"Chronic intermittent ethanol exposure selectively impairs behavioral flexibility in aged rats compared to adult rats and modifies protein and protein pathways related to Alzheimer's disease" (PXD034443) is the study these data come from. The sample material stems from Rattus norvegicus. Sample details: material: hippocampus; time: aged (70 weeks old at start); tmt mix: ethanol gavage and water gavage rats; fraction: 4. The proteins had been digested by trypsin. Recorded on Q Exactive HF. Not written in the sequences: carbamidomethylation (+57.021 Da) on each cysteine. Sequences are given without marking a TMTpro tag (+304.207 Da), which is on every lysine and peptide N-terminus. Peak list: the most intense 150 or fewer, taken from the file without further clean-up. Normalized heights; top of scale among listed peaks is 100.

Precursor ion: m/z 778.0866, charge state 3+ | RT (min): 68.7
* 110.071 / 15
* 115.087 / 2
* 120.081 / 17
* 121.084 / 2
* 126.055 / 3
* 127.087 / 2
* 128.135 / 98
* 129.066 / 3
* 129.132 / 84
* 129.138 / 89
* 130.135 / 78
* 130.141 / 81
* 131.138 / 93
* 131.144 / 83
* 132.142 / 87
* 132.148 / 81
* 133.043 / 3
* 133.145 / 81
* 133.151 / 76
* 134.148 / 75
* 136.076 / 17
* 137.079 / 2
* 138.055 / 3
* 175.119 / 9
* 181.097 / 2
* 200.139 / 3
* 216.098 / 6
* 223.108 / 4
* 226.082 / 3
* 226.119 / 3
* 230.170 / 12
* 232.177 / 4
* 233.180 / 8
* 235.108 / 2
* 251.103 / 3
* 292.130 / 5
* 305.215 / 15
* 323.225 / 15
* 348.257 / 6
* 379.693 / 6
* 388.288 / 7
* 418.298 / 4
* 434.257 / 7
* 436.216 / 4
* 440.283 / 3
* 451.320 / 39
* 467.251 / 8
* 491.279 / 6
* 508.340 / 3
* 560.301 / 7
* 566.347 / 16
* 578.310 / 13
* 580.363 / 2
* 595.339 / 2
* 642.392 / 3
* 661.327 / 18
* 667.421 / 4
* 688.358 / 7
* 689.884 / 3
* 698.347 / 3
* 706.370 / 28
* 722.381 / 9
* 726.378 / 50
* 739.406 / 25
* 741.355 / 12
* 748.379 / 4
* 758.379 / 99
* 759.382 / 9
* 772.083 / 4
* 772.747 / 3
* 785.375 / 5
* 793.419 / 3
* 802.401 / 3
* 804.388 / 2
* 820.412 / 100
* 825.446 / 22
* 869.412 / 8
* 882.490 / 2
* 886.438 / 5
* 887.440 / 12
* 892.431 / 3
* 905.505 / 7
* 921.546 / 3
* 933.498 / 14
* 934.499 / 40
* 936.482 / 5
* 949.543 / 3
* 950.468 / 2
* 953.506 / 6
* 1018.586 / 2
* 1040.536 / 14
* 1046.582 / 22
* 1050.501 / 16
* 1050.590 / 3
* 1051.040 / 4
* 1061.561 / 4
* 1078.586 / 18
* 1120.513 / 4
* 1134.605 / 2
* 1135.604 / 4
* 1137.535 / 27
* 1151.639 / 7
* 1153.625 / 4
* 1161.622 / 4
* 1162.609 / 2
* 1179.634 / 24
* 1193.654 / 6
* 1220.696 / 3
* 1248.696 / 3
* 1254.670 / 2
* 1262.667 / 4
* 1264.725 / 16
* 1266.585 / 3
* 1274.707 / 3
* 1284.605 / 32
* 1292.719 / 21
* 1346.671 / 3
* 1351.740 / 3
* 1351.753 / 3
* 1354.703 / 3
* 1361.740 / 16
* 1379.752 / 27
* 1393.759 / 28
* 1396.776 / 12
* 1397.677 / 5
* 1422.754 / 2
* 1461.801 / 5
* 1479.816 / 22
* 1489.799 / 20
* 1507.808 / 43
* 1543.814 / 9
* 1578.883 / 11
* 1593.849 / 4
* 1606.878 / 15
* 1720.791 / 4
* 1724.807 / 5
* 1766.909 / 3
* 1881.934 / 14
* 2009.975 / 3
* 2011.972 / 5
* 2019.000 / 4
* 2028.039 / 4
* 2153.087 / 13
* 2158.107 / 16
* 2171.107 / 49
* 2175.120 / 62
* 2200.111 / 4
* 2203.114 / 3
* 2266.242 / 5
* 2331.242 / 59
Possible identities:
1) YRDPLETLSQVCDK (confidence 99%)
PTMs: only the fixed ones; Error: -0.4 ppm; Intensity explained: 60%; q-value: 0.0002; Observed mass: 2331.238 Da; Residues whose order the peaks leave open: Y1-D3, P4-L5
Marked peaks: 451.320 is y1; 566.347 is y2; 726.378 is y3; 825.446 is y4; 953.506 is y5; 1040.536 is y6; 1153.625 is y7; 1254.670 is y8; 1593.849 is y11; 739.406 is b3; 949.543 is b5; 1078.586 is b6; 1179.634 is b7; 1292.719 is b8; 1379.752 is b9; 1507.808 is b10; 1606.878 is b11; 1766.909 is b12; 1881.934 is b13; 936.482 is y5-NH3; 1135.604 is y7-H2O; 722.381 is b3-NH3; 1061.561 is b6-NH3; 1161.622 is b7-H2O; 1162.609 is b7-NH3; 1274.707 is b8-H2O; 1361.740 is b9-H2O; 1489.799 is b10-H2O; 440.283 is a1; 921.546 is a5; 1050.590 is a6; 1151.639 is a7; 1264.725 is a8; 1351.753 is a9; 1479.816 is a10; 1578.883 is a11; 772.083 is precursor-H2O+++; 133.043 is immonium C(cam); 136.076 is immonium Y; 305.215 is intact tag; 128.135 is reporter; 129.132 is reporter; 129.138 is reporter; 130.135 is reporter; 130.141 is reporter; 131.138 is reporter; 131.144 is reporter; 132.142 is reporter; 132.148 is reporter; 133.145 is reporter; 133.151 is reporter; 134.148 is reporter; 137.079 is immonium Y isotope
Probably co-isolated: EGSQNLLFSYQPPQSSSR/3 at m/z 777.06, with 175.119 is y1; 436.216 is y4; 491.279 is b2; 578.310 is b3; 661.327 is y6; 706.370 is b4; 758.379 is y7; 820.412 is b5; 886.438 is y8; 933.498 is b6; 1046.582 is b7; 1193.654 is b8